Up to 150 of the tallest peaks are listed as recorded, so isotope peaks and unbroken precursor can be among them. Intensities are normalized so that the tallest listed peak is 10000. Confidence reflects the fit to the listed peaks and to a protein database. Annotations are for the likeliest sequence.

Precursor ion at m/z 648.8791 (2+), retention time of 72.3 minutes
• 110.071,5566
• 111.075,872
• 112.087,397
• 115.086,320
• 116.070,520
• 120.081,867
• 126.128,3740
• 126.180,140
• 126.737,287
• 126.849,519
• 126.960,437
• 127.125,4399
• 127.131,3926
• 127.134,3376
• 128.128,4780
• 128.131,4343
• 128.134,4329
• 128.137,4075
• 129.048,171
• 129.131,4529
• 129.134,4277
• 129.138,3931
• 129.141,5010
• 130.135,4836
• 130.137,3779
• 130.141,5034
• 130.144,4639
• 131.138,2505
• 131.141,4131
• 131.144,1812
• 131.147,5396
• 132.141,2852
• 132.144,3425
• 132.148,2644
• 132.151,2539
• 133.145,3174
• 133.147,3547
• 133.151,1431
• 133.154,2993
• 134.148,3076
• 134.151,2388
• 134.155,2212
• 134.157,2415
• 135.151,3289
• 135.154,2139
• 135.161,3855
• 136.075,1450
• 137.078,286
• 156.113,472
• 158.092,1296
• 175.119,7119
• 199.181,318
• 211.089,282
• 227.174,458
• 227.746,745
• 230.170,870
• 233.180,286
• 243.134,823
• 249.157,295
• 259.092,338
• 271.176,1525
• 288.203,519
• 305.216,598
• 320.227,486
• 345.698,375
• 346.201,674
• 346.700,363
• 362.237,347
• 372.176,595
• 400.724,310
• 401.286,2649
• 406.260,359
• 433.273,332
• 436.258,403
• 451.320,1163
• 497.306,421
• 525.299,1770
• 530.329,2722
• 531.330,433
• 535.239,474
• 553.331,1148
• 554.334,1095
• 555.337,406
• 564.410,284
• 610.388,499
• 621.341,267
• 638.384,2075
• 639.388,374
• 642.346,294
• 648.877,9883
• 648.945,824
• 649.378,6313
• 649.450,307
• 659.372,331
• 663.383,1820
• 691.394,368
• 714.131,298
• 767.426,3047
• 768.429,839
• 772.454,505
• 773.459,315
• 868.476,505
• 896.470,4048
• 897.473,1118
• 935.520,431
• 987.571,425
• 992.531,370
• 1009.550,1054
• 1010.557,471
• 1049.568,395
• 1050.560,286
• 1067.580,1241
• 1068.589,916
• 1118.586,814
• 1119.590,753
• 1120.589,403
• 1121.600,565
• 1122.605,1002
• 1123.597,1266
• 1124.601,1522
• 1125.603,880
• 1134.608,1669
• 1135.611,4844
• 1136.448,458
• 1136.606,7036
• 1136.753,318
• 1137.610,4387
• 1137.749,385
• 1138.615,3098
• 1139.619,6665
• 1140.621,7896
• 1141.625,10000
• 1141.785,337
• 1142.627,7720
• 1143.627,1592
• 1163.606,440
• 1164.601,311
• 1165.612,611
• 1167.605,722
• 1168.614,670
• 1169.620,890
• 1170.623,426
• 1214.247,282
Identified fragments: 175.119: y1 | 288.203: y2 | 401.286: y3 | 530.329: y4 | 659.372: y5 | 772.454: y6 | 935.520: y7 | 362.237: b1 | 525.299: b2 | 638.384: b3 | 767.426: b4 | 896.470: b5 | 1009.550: b6 | 158.092: y1-NH3 | 271.176: y2-NH3 | 642.346: y5-NH3 | 497.306: a2 | 610.388: a3 | 868.476: a5 | 648.877: p++ | 372.176: internal LEE | 535.239: internal YLEE | 112.087: imm. R-NH3 | 136.075: imm. Y | 305.216: tag ion | 126.128: reporter ion | 127.125: reporter ion | 127.131: reporter ion | 127.134: reporter ion | 128.128: reporter ion | 128.131: reporter ion | 128.134: reporter ion | 128.137: reporter ion | 129.131: reporter ion | 129.134: reporter ion | 129.138: reporter ion | 129.141: reporter ion | 130.135: reporter ion | 130.137: reporter ion | 130.141: reporter ion | 130.144: reporter ion | 131.138: reporter ion | 131.141: reporter ion | 131.144: reporter ion | 131.147: reporter ion | 132.141: reporter ion | 132.144: reporter ion | 132.148: reporter ion | 132.151: reporter ion | 133.145: reporter ion | 133.147: reporter ion | 133.151: reporter ion | 133.154: reporter ion | 134.148: reporter ion | 134.151: reporter ion | 134.155: reporter ion | 134.157: reporter ion | 135.151: reporter ion | 135.154: reporter ion | 135.161: reporter ion | 137.078: imm. Y 13C | 531.330: y4 13C | 639.388: b3 13C | 649.378: p++ 13C | 768.429: b4 13C | 773.459: y6 13C | 897.473: b5 13C | 1010.557: b6 13C
Rank 1: [TMTpro]-GYLEELLR - very high
Modified residues: a TMTpro tag on the N-terminus
Molecular formula: C53[13C]7H98N12[15N]2O17
Explained intensity: 65%
Bond coverage: 7 of 7
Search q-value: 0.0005
Taxon: Homo sapiens
Neutral mass: 1295.744 Da
Residues whose order the peaks leave open: none

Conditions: The sample was taken from Homo sapiens. Conditions of this sample: material: cells. The digesting enzyme was trypsin. MS/MS fragmentation: HCD.